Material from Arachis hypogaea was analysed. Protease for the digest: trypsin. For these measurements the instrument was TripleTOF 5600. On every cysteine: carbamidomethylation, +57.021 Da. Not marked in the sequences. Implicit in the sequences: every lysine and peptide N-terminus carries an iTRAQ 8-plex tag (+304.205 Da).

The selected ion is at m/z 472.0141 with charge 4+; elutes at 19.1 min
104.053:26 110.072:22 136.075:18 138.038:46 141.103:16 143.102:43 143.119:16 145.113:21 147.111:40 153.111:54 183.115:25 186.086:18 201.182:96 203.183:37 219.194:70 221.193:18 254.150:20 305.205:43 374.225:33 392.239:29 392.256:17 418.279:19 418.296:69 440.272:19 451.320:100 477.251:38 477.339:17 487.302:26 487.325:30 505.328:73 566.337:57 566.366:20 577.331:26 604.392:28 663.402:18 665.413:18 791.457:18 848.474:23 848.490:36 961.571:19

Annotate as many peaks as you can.
* 451.320 = y1
* 566.337 = y2
* 665.413 = y3
* 418.296 = b1
* 505.328 = b2
* 663.402 = b4
* 791.457 = b5
* 848.474 = b6
* 961.571 = b7
* 487.325 = b2-H2O
* 477.339 = a2
* 104.053 = Imm-M

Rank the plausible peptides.
LSTGQGLMQVDK
How sure: very strong

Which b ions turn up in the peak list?
b1, b2, b4, b5, b6 and b7.